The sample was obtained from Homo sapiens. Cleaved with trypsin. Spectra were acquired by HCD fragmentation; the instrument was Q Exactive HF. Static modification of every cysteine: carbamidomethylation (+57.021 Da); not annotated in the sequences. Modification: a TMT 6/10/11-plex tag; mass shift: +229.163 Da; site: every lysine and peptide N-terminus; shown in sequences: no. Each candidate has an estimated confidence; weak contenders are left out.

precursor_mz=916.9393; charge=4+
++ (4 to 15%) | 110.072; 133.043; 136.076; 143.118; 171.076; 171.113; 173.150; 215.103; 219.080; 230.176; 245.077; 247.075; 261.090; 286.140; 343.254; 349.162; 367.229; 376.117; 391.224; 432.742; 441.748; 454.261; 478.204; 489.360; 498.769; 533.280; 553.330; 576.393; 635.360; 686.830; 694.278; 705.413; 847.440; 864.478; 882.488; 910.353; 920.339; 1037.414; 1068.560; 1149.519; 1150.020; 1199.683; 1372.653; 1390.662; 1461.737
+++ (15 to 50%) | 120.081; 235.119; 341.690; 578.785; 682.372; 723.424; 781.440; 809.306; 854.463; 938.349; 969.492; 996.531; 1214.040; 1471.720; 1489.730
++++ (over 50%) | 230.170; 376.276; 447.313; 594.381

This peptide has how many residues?
A total of 28 residues.

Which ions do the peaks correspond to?
376.276 = y1 | 447.313 = y2 | 594.381 = y3 | 723.424 = y4 | 854.463 = y5 | 969.492 = y6 | 1068.560 = y7 | 367.229 = b1 | 454.261 = b2 | 553.330 = b3 | 682.372 = b4 | 341.690 = b4 2+ | 781.440 = b5 | 391.224 = b5 2+ | 882.488 = b6 | 441.748 = b6 2+ | 996.531 = b7 | 498.769 = b7 2+ | 578.785 = b8 2+ | 1390.662 = b10 | 1489.730 = b11 | 1149.519 = b18 2+ | 1214.040 = b19 2+ | 705.413 = y4-H2O | 864.478 = b6-H2O | 432.742 = b6-H2O 2+ | 1372.653 = b10-H2O | 686.830 = b10-H2O 2+ | 1471.720 = b11-H2O | 1461.737 = a11 | 143.118 = int VA-CO | 171.113 = int VA | 215.103 = int VD | 219.080 = int DM-CO | 235.119 = int PH | 245.077 = int ED | 247.075 = int DM | 261.090 = int ME | 286.140 = int AVD | 349.162 = int PHN | 376.117 = int DME | 478.204 = int PHNE | 694.278 = int PHNESE | 110.072 = imm(H) | 120.081 = imm(F) | 133.043 = imm(C(cam)) | 230.170 = intact tag | 1150.020 = b18 2+ iso1

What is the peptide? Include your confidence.
  HSVEVTNCFSVPHNESEDEVAVDMEFAK: 99%

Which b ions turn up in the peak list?
b1, b2, b3, b4, b5, b6, b7, b8, b10, b11, b18 and b19.

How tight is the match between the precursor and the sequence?
A theoretical m/z of 916.9380 puts the error at +1.5 ppm.

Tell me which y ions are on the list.
y1, y2, y3, y4, y5, y6 and y7.

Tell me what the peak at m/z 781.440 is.
m/z: 781.440 | Ion: b5 | Description: the first 5 residues (HSVEV), charge 1+